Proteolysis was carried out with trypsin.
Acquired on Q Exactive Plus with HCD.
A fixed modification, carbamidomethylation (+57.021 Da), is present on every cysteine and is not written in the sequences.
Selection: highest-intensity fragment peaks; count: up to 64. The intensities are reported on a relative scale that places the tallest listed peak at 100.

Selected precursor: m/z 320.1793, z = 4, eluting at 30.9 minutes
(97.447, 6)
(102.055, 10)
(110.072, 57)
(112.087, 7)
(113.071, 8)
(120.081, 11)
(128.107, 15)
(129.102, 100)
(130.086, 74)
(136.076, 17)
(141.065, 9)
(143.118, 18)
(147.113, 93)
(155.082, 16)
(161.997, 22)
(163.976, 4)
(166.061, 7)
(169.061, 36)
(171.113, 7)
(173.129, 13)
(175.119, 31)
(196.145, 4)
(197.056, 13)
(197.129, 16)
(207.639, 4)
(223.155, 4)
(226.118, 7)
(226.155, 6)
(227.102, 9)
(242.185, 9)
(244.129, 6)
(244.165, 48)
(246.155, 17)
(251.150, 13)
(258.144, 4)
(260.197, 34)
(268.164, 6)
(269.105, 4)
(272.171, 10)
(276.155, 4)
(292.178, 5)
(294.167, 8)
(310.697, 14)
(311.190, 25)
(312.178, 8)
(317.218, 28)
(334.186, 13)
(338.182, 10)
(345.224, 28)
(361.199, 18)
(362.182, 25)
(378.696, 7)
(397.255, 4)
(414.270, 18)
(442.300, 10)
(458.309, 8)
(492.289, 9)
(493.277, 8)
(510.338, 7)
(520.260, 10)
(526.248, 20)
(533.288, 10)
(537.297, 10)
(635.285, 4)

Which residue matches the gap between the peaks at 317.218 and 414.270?
Delta = 97.052; match: proline (P) (residue mass 97.053).

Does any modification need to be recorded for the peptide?
Negative.

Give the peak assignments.
102.055 Imm-E, 110.072 Imm-H, 112.087 Imm-R-NH3, 129.102 y_1-H2O, 130.086 y_1-NH3, 147.113 y_1, 207.639 y_4²⁺, 226.118 b_2-H2O, 227.102 b_2-NH3, 242.185 y_2-H2O, 244.129 b_2, 260.197 y_2, 268.164 int PGI, 317.218 y_3, 414.270 y_4, 520.260 b_4-NH3

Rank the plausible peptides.
* KDHRPETPGIK (prob. 0.99)

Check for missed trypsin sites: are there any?
Missed cleavage count: 1; located after K1.

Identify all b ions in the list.
b2.

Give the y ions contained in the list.
y1, y2, y3 and y4.